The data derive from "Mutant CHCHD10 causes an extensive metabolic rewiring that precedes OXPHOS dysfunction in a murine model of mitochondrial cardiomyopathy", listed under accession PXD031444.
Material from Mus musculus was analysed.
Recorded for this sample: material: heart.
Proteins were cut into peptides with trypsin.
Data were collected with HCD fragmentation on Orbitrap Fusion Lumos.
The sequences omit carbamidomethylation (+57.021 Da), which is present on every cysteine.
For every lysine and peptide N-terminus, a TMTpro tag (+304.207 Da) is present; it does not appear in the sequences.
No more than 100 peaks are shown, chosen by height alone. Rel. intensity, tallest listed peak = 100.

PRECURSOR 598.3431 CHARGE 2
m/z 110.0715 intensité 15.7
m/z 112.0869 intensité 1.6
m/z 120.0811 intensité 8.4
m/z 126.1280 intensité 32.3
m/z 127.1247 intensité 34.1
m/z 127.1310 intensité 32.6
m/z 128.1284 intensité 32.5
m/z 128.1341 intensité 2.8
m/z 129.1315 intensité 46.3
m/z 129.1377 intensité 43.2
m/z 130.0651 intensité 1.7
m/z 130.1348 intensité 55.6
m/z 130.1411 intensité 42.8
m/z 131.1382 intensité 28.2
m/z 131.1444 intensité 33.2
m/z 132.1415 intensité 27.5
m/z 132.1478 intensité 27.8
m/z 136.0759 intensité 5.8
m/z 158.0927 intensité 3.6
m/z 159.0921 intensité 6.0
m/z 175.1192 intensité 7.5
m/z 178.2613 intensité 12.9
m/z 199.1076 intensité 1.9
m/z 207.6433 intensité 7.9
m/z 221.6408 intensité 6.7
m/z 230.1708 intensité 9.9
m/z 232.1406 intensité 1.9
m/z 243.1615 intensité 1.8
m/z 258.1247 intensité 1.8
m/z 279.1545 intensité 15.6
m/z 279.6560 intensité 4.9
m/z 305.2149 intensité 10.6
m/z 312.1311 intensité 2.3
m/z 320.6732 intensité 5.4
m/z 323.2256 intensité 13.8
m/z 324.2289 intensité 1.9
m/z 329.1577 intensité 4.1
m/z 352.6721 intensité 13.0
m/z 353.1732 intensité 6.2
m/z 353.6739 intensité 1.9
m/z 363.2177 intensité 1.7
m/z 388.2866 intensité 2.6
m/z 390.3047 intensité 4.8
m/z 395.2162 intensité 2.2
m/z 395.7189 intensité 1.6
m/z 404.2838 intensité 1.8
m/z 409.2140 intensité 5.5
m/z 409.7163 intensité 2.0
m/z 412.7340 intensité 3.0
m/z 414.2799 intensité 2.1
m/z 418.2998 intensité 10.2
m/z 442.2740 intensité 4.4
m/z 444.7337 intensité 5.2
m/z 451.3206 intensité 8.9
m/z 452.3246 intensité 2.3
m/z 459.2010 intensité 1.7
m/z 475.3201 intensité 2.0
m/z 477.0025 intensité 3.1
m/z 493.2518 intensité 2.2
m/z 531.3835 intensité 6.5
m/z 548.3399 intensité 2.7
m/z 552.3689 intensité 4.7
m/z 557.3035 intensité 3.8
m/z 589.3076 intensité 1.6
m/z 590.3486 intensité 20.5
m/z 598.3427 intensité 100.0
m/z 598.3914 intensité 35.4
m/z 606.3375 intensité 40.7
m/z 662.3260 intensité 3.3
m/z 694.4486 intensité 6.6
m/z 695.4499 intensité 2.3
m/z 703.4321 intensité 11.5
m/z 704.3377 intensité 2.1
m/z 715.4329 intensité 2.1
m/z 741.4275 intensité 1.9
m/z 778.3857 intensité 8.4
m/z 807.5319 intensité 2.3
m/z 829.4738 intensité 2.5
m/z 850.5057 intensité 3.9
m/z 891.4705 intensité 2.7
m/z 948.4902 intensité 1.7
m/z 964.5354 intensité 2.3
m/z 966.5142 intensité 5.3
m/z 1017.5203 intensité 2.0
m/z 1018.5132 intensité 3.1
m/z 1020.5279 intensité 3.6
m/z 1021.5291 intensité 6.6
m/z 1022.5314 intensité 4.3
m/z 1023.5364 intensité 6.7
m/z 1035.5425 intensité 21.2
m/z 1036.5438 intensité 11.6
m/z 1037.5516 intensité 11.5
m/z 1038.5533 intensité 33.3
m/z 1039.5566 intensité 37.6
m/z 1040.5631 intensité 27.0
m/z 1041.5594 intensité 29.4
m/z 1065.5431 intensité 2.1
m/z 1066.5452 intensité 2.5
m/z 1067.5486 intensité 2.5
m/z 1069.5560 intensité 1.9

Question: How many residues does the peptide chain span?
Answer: 8 residues.

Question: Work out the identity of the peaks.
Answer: 175.12 y1 +R, 232.14 y2 +G, 493.25 y4 +FN, 606.34 y5 +L, 778.39 y7 +GD, 418.30 b1 +I, 475.32 b2 +G, 590.35 b3 +D, 703.43 b4 +L, 850.51 b5 +F, 964.54 b6 +N, 158.09 y1-NH3, 329.16 y3-NH3, 589.31 y5-NH3, 704.34 y6-NH3, 352.67 y6-NH3++, 390.30 a1, 598.34 precursor++, 112.09 immonium R-NH3, 120.08 immonium F, 305.21 tag ion, 126.13 reporter, 127.12 reporter, 127.13 reporter, 128.13 reporter, 128.13 reporter, 129.13 reporter, 129.14 reporter, 130.13 reporter, 130.14 reporter, 131.14 reporter, 131.14 reporter, 132.14 reporter, 132.15 reporter, 353.17 y6-NH3++ isotope, 353.67 y6-NH3++ 2nd isotope

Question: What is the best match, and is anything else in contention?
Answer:
  IGDLFNGR, probability 99%